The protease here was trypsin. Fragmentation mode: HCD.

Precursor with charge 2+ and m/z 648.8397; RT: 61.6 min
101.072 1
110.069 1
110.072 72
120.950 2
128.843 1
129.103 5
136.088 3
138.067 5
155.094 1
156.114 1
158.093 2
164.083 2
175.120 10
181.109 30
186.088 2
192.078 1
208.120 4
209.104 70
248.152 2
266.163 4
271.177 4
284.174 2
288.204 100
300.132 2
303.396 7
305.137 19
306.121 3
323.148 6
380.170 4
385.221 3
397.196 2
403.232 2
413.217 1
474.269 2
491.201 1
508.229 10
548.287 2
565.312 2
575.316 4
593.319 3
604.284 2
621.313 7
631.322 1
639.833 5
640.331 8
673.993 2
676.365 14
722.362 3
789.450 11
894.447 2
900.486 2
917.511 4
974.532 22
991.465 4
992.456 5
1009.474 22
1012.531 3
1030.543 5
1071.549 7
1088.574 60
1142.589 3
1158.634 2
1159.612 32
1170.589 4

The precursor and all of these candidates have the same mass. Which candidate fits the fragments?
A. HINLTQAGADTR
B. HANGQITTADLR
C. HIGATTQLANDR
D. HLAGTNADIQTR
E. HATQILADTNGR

The answer is HANGQITTADLR, option B. The matched b and y ions number 2 for A, 19 for B, 2 for C, 2 for D and 4 for E.

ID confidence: 0.99
Fragment matches: 175.120 (y1), 288.204 (y2), 403.232 (y3), 474.269 (y4), 575.316 (y5), 676.365 (y6), 789.450 (y7), 917.511 (y8), 974.532 (y9), 1088.574 (y10), 1159.612 (y11), 209.104 (b2), 323.148 (b3), 380.170 (b4), 508.229 (b5), 621.313 (b6), 722.362 (b7), 894.447 (b9), 1009.474 (b10), 158.093 (y1-NH3), 271.177 (y2-NH3), 385.221 (y3-H2O), 900.486 (y8-NH3), 1071.549 (y10-NH3), 1142.589 (y11-NH3), 305.137 (b3-H2O), 306.121 (b3-NH3), 491.201 (b5-NH3), 604.284 (b6-NH3), 991.465 (b10-H2O), 992.456 (b10-NH3), 181.109 (a2), 593.319 (a6), 639.833 (precursor-H2O²⁺), 640.331 (precursor-NH3²⁺), 186.088 (internal AN), 300.132 (internal NGQ), 413.217 (internal NGQI), 101.072 (imm(Q)), 110.072 (imm(H))